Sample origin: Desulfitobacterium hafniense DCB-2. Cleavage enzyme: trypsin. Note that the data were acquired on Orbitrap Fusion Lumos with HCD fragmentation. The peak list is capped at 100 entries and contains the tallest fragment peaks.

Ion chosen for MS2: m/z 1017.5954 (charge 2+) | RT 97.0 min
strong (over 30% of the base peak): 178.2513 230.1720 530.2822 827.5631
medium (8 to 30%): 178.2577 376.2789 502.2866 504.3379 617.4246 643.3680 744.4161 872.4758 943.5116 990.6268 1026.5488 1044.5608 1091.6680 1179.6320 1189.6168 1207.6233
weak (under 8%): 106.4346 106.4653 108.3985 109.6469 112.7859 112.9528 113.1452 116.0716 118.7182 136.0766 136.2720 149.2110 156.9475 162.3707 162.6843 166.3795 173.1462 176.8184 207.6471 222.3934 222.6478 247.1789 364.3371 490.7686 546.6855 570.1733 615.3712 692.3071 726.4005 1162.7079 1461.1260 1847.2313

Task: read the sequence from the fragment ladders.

Given a precursor m/z of 1017.5954 and a charge of 2+, the neutral mass equals 2033.176 Da.

Beginning at water plus a proton (19.018), read the y ions from the C-terminus:
y1 376.2789: +357.2611 = K(+229.16)
y2 504.3379: +128.0590 = Q
y3 617.4246: +113.0867 = L/I
y5 827.5631: +210.1385 = a gap consistent with L/I + P
y6 990.6268: +163.0637 = Y
y7 1091.6680: +101.0412 = T
y8 1162.7079: +71.0399 = A
Remainder from the last y ion to MH+: 871.48 = a gap, not read here

Series: b; read from: N-terminus; start: a proton (1.007):
b ion 530.2822: +529.2749 = a gap consistent with H + Y, or N + W, after taking off the terminal +229.16
b ion 643.3680: +113.0858 = L/I
b ion 744.4161: +101.0481 = T
b ion 872.4758: +128.0597 = Q
b ion 943.5116: +71.0358 = A
b ion 1044.5608: +101.0492 = T
b ion 1207.6233: +163.0625 = Y

Partial sequence: (529.2749 Da)LTQATY(210.1385 Da)LQK(tmt). L stands for leucine or isoleucine, which have the same mass.

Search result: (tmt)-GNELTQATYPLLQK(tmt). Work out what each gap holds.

The gap of 529.2749 is (tmt)-GNE, calculated 529.270.
The gap of 210.1385 is PL, calculated 210.137.
Whole peptide: calculated 2033.156 Da, measured 2033.176.

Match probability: 0.99
Ions assigned: 376.2789: y1, 504.3379: y2, 617.4246: y3, 827.5631: y5, 990.6268: y6, 1091.6680: y7, 1162.7079: y8, 530.2822: b3, 643.3680: b4, 744.4161: b5, 872.4758: b6, 943.5116: b7, 1044.5608: b8, 1207.6233: b9, 726.4005: b5-H2O, 1026.5488: b8-H2O, 1189.6168: b9-H2O, 502.2866: a3, 615.3712: a4, 1179.6320: a9, 136.0766: immonium Y, 230.1720: whole tag